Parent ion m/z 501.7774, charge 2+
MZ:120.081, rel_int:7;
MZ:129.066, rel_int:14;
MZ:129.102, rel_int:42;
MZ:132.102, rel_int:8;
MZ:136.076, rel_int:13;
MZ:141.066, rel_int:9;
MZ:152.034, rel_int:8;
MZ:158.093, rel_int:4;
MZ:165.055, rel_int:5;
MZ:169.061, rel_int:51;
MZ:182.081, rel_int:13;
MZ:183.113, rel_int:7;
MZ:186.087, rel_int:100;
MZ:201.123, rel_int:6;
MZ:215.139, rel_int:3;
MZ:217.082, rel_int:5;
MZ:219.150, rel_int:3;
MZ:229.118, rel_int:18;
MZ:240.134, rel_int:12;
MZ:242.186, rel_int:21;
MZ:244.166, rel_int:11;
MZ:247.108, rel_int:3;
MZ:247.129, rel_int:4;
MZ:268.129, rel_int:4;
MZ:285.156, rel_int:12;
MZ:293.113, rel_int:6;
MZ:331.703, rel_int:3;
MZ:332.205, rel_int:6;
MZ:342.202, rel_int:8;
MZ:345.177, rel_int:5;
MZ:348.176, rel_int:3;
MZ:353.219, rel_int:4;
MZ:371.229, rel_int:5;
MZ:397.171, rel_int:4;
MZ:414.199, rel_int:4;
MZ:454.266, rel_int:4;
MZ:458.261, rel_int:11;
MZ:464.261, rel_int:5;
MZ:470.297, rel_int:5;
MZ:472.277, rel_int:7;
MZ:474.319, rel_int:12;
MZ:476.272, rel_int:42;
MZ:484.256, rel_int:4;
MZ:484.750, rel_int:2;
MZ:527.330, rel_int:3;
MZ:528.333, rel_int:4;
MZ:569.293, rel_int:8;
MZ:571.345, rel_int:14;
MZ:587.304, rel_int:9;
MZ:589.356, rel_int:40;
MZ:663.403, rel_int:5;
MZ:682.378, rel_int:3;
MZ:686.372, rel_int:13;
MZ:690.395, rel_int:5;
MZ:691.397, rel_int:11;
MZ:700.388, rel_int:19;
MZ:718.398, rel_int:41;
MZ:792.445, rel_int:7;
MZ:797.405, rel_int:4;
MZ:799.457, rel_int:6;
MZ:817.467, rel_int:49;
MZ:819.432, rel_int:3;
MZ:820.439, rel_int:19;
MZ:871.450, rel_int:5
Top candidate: GQVEIKTDL, almost certain, 99%
Modifications: none; Chemical formula: C43H75N11O16; Precursor mass error: +0.9 ppm; Share of listed intensity explained: 64%; Cleavages seen: 7 of 8; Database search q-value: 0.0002; Protein: C4b-binding protein alpha chain (C4BPA, P04003); Species: Homo sapiens; Residues the ladder does not order: G1-Q2
Interpreted peaks: y1 132.10, a2 158.09, b2-NH3 169.06, b2 186.09, int(TD) 217.08, y2-H2O 229.12, int(IK) 242.19, y2 247.13, b3-NH3 268.13, b3 285.16, int(VEI) 342.20, int(KTD) 345.18, y3 348.18, int(EIK-H2O) 353.22, int(EIK) 371.23, b4-NH3 397.17, b4 414.20, y4-H2O 458.26, y8-H2O 2+ 464.26, int(VEIK) 470.30, int(EIKT) 472.28, y4 476.27, y5-H2O 571.35, y5 589.36, y6-H2O 700.39, y6 718.40, y7-H2O 799.46, y7 817.47, b8 871.45

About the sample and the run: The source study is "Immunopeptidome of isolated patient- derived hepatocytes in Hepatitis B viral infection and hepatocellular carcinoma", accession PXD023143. The biological material was derived from Homo sapiens. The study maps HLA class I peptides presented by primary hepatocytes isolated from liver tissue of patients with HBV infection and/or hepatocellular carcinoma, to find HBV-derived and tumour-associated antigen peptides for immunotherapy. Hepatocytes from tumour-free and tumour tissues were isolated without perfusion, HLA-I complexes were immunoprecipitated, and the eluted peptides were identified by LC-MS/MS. Experimental condition: extract: HLA-I bound peptides (immunoprecipitation). The peptides under study were measured in the absence of a protease digestion step. The instrument was Orbitrap Fusion Lumos, and the fragmentation method was HCD.